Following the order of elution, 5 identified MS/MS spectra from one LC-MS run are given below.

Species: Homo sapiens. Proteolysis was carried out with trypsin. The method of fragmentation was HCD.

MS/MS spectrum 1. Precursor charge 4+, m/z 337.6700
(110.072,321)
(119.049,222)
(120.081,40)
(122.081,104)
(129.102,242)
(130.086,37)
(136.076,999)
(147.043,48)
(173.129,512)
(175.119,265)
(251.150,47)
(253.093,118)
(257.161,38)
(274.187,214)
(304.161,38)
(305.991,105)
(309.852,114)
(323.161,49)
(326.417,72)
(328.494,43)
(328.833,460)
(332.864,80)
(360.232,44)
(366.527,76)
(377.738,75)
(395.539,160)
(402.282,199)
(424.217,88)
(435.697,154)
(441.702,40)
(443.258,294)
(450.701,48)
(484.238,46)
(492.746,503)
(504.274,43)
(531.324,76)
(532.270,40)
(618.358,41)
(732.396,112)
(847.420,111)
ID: YSLHDNSEKVR
ID confidence: 0.99
Molecular formula: C57H90N18O20; Protein's organism: Homo sapiens
Fragment annotation:
immonium Y 136.076
y8++ 492.746
y8+++ 328.833
immonium H 110.072
y1+ 175.119
y2+ 274.187
y3+ 402.282
y10+++ 395.539
int HD 253.093
y6+ 732.396
y7+ 847.420
y7++ 424.217
y4+ 531.324
y9+++ 366.527
int LH 251.150
y8-NH3++ 484.238
y5+ 618.358
y2-NH3+ 257.161

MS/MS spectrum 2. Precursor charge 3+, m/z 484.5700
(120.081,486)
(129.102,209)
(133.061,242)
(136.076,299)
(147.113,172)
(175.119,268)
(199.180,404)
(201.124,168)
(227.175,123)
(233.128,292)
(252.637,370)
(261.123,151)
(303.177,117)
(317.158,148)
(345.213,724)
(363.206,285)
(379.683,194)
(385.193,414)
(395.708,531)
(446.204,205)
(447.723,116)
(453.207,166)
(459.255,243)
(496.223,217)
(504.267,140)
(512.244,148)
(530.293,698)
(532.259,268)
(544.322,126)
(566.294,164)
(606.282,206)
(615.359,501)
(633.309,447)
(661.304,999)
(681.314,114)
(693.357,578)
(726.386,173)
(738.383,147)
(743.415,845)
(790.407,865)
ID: GGNRFEPYANPTK at M+1
ID confidence: 0.90
Molecular formula: C64H95N19O20; Protein's organism: Homo sapiens
Fragment annotation:
b6+ 661.304
y7+ 790.407
y3+ 345.213
y5+ 530.293
y6+ 693.357
y7++ 395.708
immonium F 120.081
a6+ 633.309
b4+ 385.193
immonium Y 136.076
int PY-CO 233.128
b5+ 532.259
y4+ 459.255
y1-H2O+ 129.102
int PYAN 446.204
b7++ 379.683
y1+ 147.113
int PY 261.123
a5+ 504.267

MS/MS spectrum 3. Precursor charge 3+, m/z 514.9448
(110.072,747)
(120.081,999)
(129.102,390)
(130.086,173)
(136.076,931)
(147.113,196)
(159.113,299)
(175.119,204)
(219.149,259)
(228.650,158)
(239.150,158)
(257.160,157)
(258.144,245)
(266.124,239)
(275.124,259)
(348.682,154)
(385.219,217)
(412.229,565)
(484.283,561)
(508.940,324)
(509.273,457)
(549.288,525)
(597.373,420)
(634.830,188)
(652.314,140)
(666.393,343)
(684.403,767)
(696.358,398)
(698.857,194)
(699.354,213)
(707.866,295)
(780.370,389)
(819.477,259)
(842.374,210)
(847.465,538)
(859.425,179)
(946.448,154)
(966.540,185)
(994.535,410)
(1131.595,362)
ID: VREVLSYFHHQK
ID confidence: 0.99
Molecular formula: C71H107N21O18; Protein's organism: Homo sapiens
Fragment annotation:
b2-NH3++ 120.081
immonium Y 136.076
b6+ 684.403
immonium H 110.072
y3+ 412.229
b4+ 484.283
b7+ 847.465
y4+ 549.288
precursor-NH3+++ 509.273
b5+ 597.373
b8+ 994.535
y5+ 696.358
y1-H2O+ 129.102
b9+ 1131.595
b6-H2O+ 666.393
precursor-H2O+++ 508.940
int HH 275.124
a7+ 819.477
y2-NH3+ 258.144
int HQ 266.124
b3+ 385.219
b11++ iso1 699.354
y1+ 147.113
b11++ 698.857
b10++ 634.830
a8+ 966.540
y6+ 859.425
y1-NH3+ 130.086
b2-NH3+ 239.150
y2-H2O+ 257.160
y5++ 348.682
y7+ 946.448

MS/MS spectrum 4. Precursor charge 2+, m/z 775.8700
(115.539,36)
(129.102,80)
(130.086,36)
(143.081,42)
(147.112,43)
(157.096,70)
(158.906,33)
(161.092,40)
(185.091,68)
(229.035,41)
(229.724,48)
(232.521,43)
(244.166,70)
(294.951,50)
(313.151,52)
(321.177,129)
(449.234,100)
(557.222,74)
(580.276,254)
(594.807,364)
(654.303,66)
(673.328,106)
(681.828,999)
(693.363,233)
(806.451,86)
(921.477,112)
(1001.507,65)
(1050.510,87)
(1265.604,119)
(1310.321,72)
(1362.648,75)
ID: TSPSQEDLLMQSSK
ID confidence: 0.99
Molecular formula: C63H107N17O26S; Protein's organism: Homo sapiens
Fragment annotation:
y12++ 681.828
y5+ 580.276
y6+ 693.363
y3+ 321.177
y11+ 1265.604
y8+ 921.477
y12-NH3++ 673.328
y4+ 449.234
y9+ 1050.510
y7+ 806.451
y1-H2O+ 129.102
y12+ 1362.648
int PSQED 557.222
int SP-CO 157.096
int SP 185.091
int PSQ 313.151
y1+ 147.112
a2+ 161.092
y1-NH3+ 130.086

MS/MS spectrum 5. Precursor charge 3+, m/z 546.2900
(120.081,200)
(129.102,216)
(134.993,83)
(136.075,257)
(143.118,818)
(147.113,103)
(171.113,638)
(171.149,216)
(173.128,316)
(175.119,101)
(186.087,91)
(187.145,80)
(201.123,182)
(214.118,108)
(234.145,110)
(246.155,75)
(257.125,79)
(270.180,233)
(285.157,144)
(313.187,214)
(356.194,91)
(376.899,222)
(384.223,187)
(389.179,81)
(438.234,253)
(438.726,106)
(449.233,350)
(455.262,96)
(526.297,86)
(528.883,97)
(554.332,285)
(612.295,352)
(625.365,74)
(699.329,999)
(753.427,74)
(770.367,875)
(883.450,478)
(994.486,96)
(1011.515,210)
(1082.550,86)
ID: AVVVNAAQLASYSQSK at M+1
ID confidence: 0.85
Molecular formula: C71H118N20O24; Protein's organism: Homo sapiens
Fragment annotation:
y6+ 699.329
y7+ 770.367
a2+ 143.118
b2+ 171.113
y8+ 883.450
y5+ 612.295
y4+ 449.233
b6+ 554.332
immonium Y 136.075
b3+ 270.180
y1-H2O+ 129.102
int VVN 313.187
y9+ 1011.515
int VVNA 384.223
int VNA 285.157
y2+ 234.145
int VN 214.118
y1+ 147.113
y9-NH3+ 994.486
int VNAA 356.194
int NA 186.087
y10+ 1082.550
int NAA 257.125
b7+ 625.365
b8+ 753.427